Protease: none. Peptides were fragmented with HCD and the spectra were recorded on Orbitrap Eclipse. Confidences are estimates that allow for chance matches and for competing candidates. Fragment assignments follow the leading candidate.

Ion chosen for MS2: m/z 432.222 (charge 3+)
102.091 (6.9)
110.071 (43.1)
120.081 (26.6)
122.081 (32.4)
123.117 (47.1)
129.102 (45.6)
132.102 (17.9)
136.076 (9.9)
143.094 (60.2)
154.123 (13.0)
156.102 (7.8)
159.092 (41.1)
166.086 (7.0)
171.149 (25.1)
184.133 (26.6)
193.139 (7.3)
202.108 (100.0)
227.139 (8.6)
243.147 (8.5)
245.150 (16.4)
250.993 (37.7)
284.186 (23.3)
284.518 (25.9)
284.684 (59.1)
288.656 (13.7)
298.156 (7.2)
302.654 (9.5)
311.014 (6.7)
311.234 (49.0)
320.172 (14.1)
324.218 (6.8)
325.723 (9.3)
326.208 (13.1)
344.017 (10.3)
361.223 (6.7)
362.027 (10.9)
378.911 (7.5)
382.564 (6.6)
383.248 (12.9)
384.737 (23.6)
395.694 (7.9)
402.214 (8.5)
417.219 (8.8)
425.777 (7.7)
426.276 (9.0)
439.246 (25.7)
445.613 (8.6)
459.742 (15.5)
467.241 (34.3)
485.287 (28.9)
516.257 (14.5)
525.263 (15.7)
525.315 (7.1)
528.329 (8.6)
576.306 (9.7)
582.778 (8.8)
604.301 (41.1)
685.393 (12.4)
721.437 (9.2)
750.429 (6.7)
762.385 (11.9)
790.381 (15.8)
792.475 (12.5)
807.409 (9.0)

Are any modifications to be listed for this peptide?
None to report.

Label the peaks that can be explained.
* 110.071 = imm. H
* 120.081 = imm. F
* 132.102 = y1
* 136.076 = imm. Y
* 159.092 = imm. W
* 302.654 = b4 2+
* 320.172 = b2
* 395.694 = b5 2+
* 439.246 = a3
* 459.742 = b6 2+
* 467.241 = b3
* 516.257 = b7-H2O 2+
* 525.263 = b7 2+
* 576.306 = a4
* 604.301 = b4
* 762.385 = a5
* 790.381 = b5

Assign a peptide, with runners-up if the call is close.
RYFHWKMNL, probability 99%

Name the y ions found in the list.
y1.